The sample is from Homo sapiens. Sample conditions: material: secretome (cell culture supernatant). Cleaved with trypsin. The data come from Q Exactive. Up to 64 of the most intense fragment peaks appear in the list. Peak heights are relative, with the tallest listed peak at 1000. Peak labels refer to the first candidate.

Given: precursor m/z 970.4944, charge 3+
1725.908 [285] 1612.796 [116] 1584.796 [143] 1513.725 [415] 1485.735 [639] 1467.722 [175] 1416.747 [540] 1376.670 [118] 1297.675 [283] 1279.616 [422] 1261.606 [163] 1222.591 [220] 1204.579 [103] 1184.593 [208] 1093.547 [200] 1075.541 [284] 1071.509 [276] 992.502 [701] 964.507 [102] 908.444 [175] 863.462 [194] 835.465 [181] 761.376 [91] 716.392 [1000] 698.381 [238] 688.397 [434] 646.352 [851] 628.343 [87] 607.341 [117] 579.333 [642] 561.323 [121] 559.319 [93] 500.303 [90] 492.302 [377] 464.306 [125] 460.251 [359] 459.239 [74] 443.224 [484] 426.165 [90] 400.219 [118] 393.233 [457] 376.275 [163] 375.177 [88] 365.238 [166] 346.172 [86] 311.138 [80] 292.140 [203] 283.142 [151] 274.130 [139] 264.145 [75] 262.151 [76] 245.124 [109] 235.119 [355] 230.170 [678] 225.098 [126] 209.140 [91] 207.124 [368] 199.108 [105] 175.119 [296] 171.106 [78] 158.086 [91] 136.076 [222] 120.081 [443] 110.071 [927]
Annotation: Imm-H at 110.07, Imm-F at 120.08, Imm-Y at 136.08, y(1) at 175.12, internal PT at 199.11, internal PH-CO at 207.12, internal SH at 225.10, intact tag at 230.17, internal PH at 235.12, y(2)-NH3 at 245.12, y(2) at 262.15, internal YF-CO at 283.14, internal GPH at 292.14, internal YF at 311.14, y(3)-NH3 at 346.17, a(1) at 365.24, b(1) at 393.23, internal YFD at 426.17, y(4)-NH3 at 443.22, y(4) at 460.25, a(2) at 464.31, b(2) at 492.30, y(5) at 559.32, b(3)-H2O at 561.32, b(3) at 579.33, y(6)-H2O at 628.34, y(6) at 646.35, a(4) at 688.40, b(4)-H2O at 698.38, b(4) at 716.39, y(7) at 761.38, a(5) at 835.47, b(5) at 863.46, y(8) at 908.44, a(6) at 964.51, b(6) at 992.50, y(9) at 1071.51, b(7)-H2O at 1075.54, b(7) at 1093.55, y(10) at 1184.59, b(8)-H2O at 1204.58, b(8) at 1222.59, b(9)-H2O at 1261.61, b(9) at 1279.62, y(11) at 1297.68, b(10) at 1376.67, a(11) at 1485.74, b(11) at 1513.73, a(12) at 1584.80, b(12) at 1612.80
Candidates, best first:
- (tmt)-YVSHFETEGPHVLLYFDSVPTSR, 99%
PTMs: a TMT 6/10/11-plex tag on the N-terminus | Elemental formula: C132[13C]4H198N31[15N]O39 | Mass error: +0.5 ppm | Intensity explained: 87% | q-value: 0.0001